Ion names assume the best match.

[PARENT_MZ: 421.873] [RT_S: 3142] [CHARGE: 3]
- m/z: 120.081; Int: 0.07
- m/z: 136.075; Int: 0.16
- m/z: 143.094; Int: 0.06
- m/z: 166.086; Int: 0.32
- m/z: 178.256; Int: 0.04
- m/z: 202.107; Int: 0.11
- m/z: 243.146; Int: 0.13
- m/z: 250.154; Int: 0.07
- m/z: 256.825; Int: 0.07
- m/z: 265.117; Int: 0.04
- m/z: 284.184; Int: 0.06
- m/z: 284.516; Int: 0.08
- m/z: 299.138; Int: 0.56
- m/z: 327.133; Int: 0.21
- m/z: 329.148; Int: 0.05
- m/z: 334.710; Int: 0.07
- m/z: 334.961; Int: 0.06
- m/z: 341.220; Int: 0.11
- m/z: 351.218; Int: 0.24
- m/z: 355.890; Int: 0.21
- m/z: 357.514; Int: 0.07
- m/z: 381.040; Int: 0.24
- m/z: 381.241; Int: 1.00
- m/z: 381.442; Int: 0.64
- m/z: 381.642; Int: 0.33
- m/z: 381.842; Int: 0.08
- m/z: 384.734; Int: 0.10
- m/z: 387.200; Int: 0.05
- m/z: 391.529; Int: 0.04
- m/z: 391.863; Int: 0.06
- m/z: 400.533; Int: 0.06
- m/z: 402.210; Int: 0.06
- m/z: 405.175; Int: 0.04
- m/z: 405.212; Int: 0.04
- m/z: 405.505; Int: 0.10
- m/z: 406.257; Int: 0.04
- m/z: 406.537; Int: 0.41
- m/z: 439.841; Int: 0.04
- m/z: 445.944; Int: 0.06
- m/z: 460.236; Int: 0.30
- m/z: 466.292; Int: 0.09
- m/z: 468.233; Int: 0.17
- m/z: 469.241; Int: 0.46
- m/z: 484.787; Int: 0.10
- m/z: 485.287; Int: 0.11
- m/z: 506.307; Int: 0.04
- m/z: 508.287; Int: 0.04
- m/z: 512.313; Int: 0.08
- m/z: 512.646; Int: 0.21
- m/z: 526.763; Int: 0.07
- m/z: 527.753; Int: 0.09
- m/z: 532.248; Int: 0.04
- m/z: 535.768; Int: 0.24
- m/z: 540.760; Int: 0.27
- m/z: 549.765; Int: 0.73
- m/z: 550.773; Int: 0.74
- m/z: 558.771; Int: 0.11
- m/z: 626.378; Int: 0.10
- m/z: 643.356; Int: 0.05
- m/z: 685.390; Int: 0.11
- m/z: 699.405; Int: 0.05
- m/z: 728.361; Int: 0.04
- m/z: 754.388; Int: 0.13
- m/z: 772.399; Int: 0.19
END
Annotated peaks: y1 +F at 166.086, y2 +Y at 329.148, y7++ at 469.241, y8++ +Y at 550.773, b2 +YY at 327.133, b7++ at 468.233, b8++ +Y at 549.765, y7-H2O++ at 460.236, b8-H2O++ at 540.760, a2 at 299.138, int(EKLH) at 508.287, immonium F at 120.081, immonium Y at 136.075
Proposed peptide: YYEKLHTYF
ID confidence: near certain
Modifications: none
Bonds covered: 4 of 8
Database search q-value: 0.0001
Species: Homo sapiens

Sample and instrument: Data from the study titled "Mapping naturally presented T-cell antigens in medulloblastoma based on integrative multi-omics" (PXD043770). Sample organism: Homo sapiens. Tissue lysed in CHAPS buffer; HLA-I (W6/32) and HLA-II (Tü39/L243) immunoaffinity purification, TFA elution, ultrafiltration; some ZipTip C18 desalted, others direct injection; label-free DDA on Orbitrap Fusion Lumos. Sample conditions: material: brain tumor tissue; clinical group: medulloblastoma; extract: HLA class I immunoprecipitation (W6/32). Sample preparation did not include digestion with a protease. The instrument was Orbitrap Fusion Lumos, and the fragmentation method was CID.